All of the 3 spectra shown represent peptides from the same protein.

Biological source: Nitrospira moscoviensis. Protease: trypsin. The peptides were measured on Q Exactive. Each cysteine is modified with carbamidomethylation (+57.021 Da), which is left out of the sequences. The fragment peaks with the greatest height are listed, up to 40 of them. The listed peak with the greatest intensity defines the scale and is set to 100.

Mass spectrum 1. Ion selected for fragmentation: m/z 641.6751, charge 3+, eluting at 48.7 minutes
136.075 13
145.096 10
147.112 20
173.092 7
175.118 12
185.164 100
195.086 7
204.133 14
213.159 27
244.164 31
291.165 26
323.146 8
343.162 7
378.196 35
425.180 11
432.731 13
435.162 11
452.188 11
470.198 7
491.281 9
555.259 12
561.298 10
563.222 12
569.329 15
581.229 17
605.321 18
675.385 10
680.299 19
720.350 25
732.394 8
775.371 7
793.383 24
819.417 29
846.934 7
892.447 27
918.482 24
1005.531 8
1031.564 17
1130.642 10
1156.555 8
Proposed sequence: LVEEGHQVIVVDNLSSGK
Chance of being right: 99%
Annotated peaks: y1 147.112 | a2 185.164 | internal GH 195.086 | y2 204.133 | b2 213.159 | y3 291.165 | internal GHQ 323.146 | internal DNL 343.162 | y4 378.196 | internal EGHQ 452.188 | y5 491.281 | y6 605.321 | y7 720.350 | b7-H2O 775.371 | b7 793.383 | y8 819.417 | y16-H2O++ 846.934 | b8 892.447 | y9 918.482 | b9 1005.531 | y10 1031.564 | y11 1130.642

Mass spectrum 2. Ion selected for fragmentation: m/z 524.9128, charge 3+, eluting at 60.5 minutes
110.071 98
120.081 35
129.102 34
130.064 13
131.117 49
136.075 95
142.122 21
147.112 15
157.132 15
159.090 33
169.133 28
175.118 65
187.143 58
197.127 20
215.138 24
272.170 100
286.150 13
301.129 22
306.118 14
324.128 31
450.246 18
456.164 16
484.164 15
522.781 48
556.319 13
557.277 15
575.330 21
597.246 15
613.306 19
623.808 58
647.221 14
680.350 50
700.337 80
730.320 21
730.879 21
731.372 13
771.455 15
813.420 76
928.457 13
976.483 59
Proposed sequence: LCGEHYLSYFQR
Chance of being right: 99%
Annotated peaks: Imm-H 110.071 | Imm-F 120.081 | Imm-Y 136.075 | y1 175.118 | y2-NH3 286.150 | internal HY 301.129 | internal GEH-H2O 306.118 | internal GEH 324.128 | y3 450.246 | y8++ 557.277 | b5 597.246 | y4 613.306 | y5 700.337 | y11++ 730.320 | y6 813.420 | y7 976.483

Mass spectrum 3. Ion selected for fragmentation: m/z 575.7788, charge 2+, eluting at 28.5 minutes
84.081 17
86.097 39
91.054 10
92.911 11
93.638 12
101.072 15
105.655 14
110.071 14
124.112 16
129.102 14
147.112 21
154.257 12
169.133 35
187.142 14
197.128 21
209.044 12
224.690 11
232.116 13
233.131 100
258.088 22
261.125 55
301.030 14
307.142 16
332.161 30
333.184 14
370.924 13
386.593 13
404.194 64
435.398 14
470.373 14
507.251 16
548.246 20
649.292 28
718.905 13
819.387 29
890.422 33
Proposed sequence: M[Oxidation]LAGLTGSPCK
Chance of being right: 99%
Annotated peaks: Imm-K-NH3 84.081 | Imm-L/I 86.097 | y1-H2O 129.102 | y1 147.112 | b2-CH4SO 197.128 | a2 233.131 | internal PC 258.088 | b2 261.125 | y2 307.142 | b3 332.161 | y3 404.194 | y5 548.246 | y6 649.292

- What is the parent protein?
  Putative UDP-glucose 4-epimerase (NITMOv2_4165, A0A0K2GHX0).

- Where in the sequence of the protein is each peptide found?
  LVEEGHQVIVVDNLSSGK (20-37), LCGEHYLSYFQR (146-157), MLAGLTGSPCK (248-258).

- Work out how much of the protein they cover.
  Covered: 41 of 307 residues = 13%.